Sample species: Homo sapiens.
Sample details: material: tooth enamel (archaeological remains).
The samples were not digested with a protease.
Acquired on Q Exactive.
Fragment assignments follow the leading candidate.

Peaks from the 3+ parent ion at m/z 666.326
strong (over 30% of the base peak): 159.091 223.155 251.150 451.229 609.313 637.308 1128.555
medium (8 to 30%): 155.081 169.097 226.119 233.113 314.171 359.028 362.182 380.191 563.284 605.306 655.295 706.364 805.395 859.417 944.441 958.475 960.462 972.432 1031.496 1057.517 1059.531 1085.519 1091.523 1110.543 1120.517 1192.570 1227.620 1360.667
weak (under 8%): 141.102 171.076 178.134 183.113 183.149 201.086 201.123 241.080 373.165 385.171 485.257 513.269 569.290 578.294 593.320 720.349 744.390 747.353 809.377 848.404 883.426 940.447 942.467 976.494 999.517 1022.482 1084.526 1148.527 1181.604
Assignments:
233.113	y2
747.353	y6
848.404	y7
976.494	y8
1091.523	y9
1192.570	y10
1360.667	y12
251.150	b2
380.191	b3
451.229	b4
226.119	b4(2+)
637.308	b5
805.395	b7
958.475	y8-18
362.182	b3-18
223.155	a2
609.313	a5
141.102	internal PA-28
169.097	internal PA
201.086	internal EA
314.171	internal LEA
385.171	internal PATD
513.269	internal PATDK
159.091	immonium W
First choice: HLEAWPATDKTKQEEVD (99%)
Modified residues: none | Formula: C87H133N23O31 | Monoisotopic mass: 1995.9538 Da | Cleavages seen: 10 of 16 | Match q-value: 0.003 | Taxon: Homo sapiens | Precursor neutral mass: 1995.956 Da | Order not shown by the fragments: H1-L2, P6-A7, K12-E15, V16-D17